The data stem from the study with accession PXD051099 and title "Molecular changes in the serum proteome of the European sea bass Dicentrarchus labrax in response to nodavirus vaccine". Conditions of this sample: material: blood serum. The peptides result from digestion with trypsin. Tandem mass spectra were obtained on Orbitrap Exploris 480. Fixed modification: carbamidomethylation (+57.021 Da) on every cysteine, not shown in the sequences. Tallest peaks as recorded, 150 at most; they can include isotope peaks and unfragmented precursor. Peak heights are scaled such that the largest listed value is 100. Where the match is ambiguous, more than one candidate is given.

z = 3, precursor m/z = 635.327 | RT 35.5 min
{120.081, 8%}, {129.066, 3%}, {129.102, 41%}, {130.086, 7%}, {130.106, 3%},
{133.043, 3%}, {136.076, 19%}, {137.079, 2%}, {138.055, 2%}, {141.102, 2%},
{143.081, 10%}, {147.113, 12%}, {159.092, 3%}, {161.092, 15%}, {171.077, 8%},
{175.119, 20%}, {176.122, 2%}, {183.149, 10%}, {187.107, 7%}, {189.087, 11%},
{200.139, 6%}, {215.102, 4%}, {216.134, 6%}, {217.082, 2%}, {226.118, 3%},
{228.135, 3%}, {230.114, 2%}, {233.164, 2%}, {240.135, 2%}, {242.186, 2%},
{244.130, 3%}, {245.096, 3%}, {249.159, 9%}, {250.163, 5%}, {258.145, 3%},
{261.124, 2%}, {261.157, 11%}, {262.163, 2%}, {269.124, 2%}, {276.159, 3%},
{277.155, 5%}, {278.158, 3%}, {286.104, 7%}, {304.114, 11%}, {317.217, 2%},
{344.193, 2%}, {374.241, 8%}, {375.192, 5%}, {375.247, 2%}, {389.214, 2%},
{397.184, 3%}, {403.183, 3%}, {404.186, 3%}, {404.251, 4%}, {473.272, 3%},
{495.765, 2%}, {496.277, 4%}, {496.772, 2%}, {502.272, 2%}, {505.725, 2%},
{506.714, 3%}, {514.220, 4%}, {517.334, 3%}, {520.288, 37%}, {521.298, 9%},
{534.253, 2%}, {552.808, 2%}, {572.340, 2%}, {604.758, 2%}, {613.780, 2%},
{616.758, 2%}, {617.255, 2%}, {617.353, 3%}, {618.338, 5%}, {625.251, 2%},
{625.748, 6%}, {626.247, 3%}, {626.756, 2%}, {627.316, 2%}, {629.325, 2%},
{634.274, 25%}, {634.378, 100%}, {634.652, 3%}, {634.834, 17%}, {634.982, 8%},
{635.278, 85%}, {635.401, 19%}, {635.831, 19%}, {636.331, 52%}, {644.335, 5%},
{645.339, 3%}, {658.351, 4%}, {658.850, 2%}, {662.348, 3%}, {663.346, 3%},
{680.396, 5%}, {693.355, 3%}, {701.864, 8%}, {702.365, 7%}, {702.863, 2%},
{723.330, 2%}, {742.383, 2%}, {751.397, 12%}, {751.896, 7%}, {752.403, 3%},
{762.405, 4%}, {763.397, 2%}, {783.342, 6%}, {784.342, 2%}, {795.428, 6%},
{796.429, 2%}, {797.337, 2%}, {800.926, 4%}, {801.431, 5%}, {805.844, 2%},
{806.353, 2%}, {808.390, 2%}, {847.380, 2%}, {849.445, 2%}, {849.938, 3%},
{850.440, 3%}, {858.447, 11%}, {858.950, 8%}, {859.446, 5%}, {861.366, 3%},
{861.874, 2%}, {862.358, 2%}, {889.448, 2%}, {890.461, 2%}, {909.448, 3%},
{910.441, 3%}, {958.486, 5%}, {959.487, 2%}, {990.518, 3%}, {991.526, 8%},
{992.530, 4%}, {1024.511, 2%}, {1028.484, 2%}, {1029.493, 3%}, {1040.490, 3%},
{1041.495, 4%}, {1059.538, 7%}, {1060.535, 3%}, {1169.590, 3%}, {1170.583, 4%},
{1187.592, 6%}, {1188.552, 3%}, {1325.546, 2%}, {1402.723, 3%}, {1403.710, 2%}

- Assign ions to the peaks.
  129.102 y1-H2O, 136.076 immonium Y, 161.092 a2, 751.397 y12++, 147.113 y1, 189.087 b2, 858.447 y14++, 304.114 b3, 171.077 b2-H2O, 701.864 y11++, 858.950 y14++ iso1, 1059.538 y8, 751.896 y12++ iso1, 286.104 b3-H2O, 130.086 y1-NH3, 702.365 y11++ iso1, 795.428 y6, 1187.592 y9, 680.396 y5, 958.486 y7, 801.431 y13++ iso1, 859.446 y14++ iso2, 800.926 y13++, 658.351 y10++, 1170.583 y9-NH3, 404.251 y3, 1060.535 y8 iso1, 403.183 b4, 276.159 y2, 258.145 y2-H2O, 1402.723 y11, 130.106 y1-H2O iso1, 850.440 y14-NH3++ iso1, 517.334 y4, 849.938 y14-NH3++, 752.403 y12++ iso2, 693.355 y11-NH3++, 1169.590 y9-H2O, 796.429 y6 iso1, 389.214 y6-H2O++, 137.079 immonium Y iso1, 849.445 y14-H2O++, 629.325 precursor-H2O+++, 658.850 y10++ iso1, 959.487 y7 iso1, 702.863 y11++ iso2, 344.193 int. SKQ

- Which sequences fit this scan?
    STDVVSKQTYDYLKEK (prob. 99%)

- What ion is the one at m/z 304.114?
  Assignment for m/z 304.114: b3, i.e. the first 3 residues (STD), charge 1+.

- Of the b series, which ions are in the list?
  b2, b3 and b4.

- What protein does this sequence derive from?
  Fibrinogen C-terminal domain-containing protein (fga, A0A8C4DM08), residues 95 to 110.

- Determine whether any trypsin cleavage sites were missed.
  The peptide has 2, after K7 and K14.